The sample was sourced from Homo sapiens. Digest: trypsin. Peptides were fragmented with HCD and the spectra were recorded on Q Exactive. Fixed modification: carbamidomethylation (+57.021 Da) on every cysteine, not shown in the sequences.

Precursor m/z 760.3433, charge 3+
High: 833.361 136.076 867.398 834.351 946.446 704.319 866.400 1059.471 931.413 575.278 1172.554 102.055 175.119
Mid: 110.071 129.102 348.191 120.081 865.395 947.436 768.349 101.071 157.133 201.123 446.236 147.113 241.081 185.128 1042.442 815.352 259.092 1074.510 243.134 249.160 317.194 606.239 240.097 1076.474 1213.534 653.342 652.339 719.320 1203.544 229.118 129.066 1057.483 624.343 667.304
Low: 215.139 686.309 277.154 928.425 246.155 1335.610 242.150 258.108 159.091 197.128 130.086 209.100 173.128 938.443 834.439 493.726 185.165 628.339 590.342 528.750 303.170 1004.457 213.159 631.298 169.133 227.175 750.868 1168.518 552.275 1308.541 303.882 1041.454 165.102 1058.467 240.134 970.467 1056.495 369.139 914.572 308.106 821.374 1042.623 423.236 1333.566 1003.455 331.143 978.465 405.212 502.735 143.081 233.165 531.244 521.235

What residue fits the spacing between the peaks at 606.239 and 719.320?
Here the gap is 113.081, a match for leucine or isoleucine (L/I) with its residue mass of 113.084.

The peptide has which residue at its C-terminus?
Arginine [R].

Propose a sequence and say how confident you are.
MAQQM[+15.9949]LDLEEQLEEEEAAR
Match probability: 95%

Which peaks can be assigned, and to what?
101.07 [imm Q], 102.06 [imm E], 175.12 [y1], 246.16 [y2], 317.19 [y3], 331.14 [b3], 446.24 [y4], 528.75 [y9-H2O++], 575.28 [y5], 606.24 [b5], 686.31 [y6-H2O], 704.32 [y6], 719.32 [b6], 815.35 [y7-H2O], 833.36 [y7], 834.35 [b7], 928.43 [y8-H2O], 946.45 [y8], 947.44 [b8], 1056.50 [y9-H2O], 1057.48 [y9-NH3], 1058.47 [b9-H2O], 1074.51 [y9], 1076.47 [b9], 1203.54 [y10], 1333.57 [b11]

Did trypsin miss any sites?
No, none.

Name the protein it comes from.
Myosin-11 (MYH11, P35749), residues 948 to 966.

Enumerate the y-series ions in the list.
y1, y2, y3, y4, y5, y6, y7, y8, y9 and y10.

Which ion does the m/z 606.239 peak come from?
m/z 606.239 is labelled b5, which refers to the first 5 residues (MAQQM), charge 1+.